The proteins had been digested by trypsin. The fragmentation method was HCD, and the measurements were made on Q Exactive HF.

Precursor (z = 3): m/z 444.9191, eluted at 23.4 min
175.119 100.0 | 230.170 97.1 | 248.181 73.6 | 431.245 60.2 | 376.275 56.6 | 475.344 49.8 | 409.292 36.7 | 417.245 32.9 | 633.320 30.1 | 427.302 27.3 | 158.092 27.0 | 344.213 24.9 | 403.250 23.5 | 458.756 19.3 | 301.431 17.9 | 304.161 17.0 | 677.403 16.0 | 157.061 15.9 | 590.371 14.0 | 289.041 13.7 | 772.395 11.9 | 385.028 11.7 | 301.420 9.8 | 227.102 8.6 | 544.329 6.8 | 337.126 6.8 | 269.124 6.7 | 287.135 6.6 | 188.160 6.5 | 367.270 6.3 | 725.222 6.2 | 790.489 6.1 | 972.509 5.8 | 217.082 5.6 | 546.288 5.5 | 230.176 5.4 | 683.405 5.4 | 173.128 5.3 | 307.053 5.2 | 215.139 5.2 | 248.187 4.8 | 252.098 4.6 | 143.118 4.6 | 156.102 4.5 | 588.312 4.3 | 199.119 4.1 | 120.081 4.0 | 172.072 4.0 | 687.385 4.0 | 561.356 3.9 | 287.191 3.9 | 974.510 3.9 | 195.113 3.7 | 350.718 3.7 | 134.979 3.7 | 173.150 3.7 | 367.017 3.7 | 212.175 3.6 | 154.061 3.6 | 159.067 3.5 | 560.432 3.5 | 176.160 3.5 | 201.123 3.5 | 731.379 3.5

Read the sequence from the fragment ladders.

Precursor: m/z 444.9191; charge: 3+; neutral mass: 1331.735 Da.

y fragments, read from the C-terminus, starting with one water and one proton (19.018):
y1 175.119: +156.101 = R
y2 304.161: +129.042 = E
y3 417.245: +113.084 = L/I
y4 546.288: +129.043 = E
y5 633.320: +87.032 = S
The last y ion falls 699.42 short of MH+, which corresponds to a gap, left open

b series (read from the N-terminus; start 1.007, a proton):
b1 344.213: +343.206 = N with the terminal +229.16
b2 431.245: +87.032 = S
b3 544.329: +113.084 = L/I

Given the precursor mass, the b ion at 544.329 and the y ion at 633.320 break bonds that are 156.10 apart: R

Matched peptide: [TMT6plex]-NSLRSEIER. Calculated mass: 1331.736 Da. The masses do not tell L from I, so that choice is not read from the ladders.

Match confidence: 99%
Annotated peaks:
ion	m/z
y1	175.119
intact tag	230.170
b2	431.245
y3	417.245
y5	633.320
y1-17	158.092
b1	344.213
a2	403.250
b6(2+)	458.756
y2	304.161
y6-17	772.395
b3	544.329
y2-17	287.135
y8-17	972.509
y4	546.288
b4-17	683.405
b4(2+)	350.718